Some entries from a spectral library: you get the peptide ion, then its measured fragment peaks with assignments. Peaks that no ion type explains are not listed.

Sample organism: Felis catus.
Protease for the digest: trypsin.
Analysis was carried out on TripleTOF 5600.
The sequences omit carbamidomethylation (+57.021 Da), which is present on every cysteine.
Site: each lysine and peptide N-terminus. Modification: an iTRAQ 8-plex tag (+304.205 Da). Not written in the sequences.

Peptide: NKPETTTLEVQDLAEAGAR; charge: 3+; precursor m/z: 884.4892
```
175.119 [58] y1
374.218 [63] y4
419.256 [65] b1
503.262 [12] y5
574.305 [34] y6
580.842 [11] b5-H2O(2+)
669.360 [16] y7-H2O
681.895 [26] b7-H2O(2+)
687.367 [100] y7
785.387 [14] y8-NH3
802.416 [35] y8
851.546 [62] b2
912.440 [12] y9-H2O
930.462 [66] y9
1029.536 [44] y10
1030.589 [12] b13-H2O(2+)
1139.617 [13] b15(2+)
1158.573 [22] y11
1261.744 [17] b6-H2O
1354.692 [13] y13-H2O
1372.715 [23] y13
1622.910 [41] b9
1721.972 [18] b10
```
Confidence: 99%

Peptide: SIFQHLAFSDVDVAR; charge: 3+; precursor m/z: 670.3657
```
110.070 [100] imm. H
175.118 [41] y1
345.229 [37] y3
392.246 [25] b1
477.331 [12] a2
487.310 [8] b2-H2O
505.323 [30] b2
559.321 [27] y5
652.400 [18] b3
656.325 [7] y6-H2O
674.357 [8] y6
761.373 [10] y7
780.448 [47] b4
890.429 [6] y8-H2O
908.443 [14] y8
909.465 [13] b14-NH3(2+)
917.515 [26] b5
979.495 [43] y9
1030.594 [7] b6
1092.563 [17] y10
1229.608 [8] y11
```
Confidence: 99%

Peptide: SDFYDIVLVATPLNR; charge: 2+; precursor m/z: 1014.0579
```
136.076 [4] imm. Y
175.118 [17] y1
272.133 [7] y2-NH3
289.161 [7] y2
325.186 [4] int. PLN
392.241 [15] b1
426.165 [4] int. DFY
482.278 [16] y4-NH3
489.262 [6] b2-H2O
499.305 [19] y4
507.268 [62] b2
600.338 [6] y5
654.350 [10] b3
671.381 [19] y6
770.446 [10] y7
817.399 [6] b4
883.550 [11] y8
932.432 [41] b5
982.607 [11] y9
1045.534 [11] b6
1095.703 [33] y10
1144.594 [13] b7
1210.711 [8] y11
1257.660 [5] b8
1356.721 [5] b9
1356.765 [4] y12-NH3
1373.789 [10] y12
2027.106 [100] p
```
Confidence: 99%

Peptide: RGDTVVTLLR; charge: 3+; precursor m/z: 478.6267
```
158.093 [31] y1-NH3
175.120 [100] y1
231.161 [7] b1(2+)
271.178 [24] y2-NH3
288.205 [18] y2
305.212 [27] whole tag
359.197 [6] b4-NH3(2+)
401.285 [12] y3
485.309 [6] y4-NH3
502.334 [57] y4
601.400 [46] y5
616.331 [31] b3-NH3
633.360 [65] b3
700.462 [12] y6
717.388 [9] b4-NH3
801.514 [26] y7
805.476 [11] a5
833.477 [24] b5
904.552 [7] a6
932.531 [11] b6
1015.583 [24] b7-H2O
1033.601 [12] b7
1433.865 [85] p
```
Confidence: 99%

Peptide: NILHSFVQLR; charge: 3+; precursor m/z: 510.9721
```
110.072 [87] imm. H
158.092 [16] y1-NH3
175.118 [35] y1
271.177 [10] y2-NH3
288.205 [9] y2
375.220 [8] y6(2+)
391.258 [7] a1
419.255 [100] b1
426.249 [6] b5-H2O(2+)
504.344 [38] a2
515.327 [12] y4
532.340 [51] b2
617.425 [7] a3
645.432 [21] b3
662.396 [23] y5
732.397 [5] y6-NH3
749.437 [23] y6
868.478 [9] y7-H2O
869.508 [9] b5
886.486 [7] y7
999.566 [7] y8
```
Confidence: 99%

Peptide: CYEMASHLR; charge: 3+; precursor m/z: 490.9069
```
102.057 [12] imm. E
104.055 [12] imm. M
110.073 [31] imm. H
133.043 [17] imm. C(cam)
136.077 [100] imm. Y
158.095 [4] y1-NH3
175.119 [30] y1
197.103 [7] int. SH-CO
223.156 [6] int. HL-CO
225.099 [23] int. SH
251.150 [9] int. HL
265.116 [4] int. YE-CO
271.180 [8] y2-NH3
288.205 [16] y2
292.173 [3] y5(2+)
293.111 [8] int. YE
305.212 [30] whole tag
338.180 [5] int. SHL
408.238 [9] y3-NH3
409.219 [4] int. ASHL
425.265 [15] y3
437.249 [17] a1
465.238 [95] b1
512.291 [49] y4
565.318 [6] y5-H2O
583.334 [40] y5
600.304 [11] a2
628.306 [28] b2
697.348 [3] y6-NH3
714.357 [40] y6
729.359 [6] a3
757.350 [22] b3
825.395 [10] y7-H2O
843.405 [15] y7
1006.483 [5] y8
```
Confidence: 99%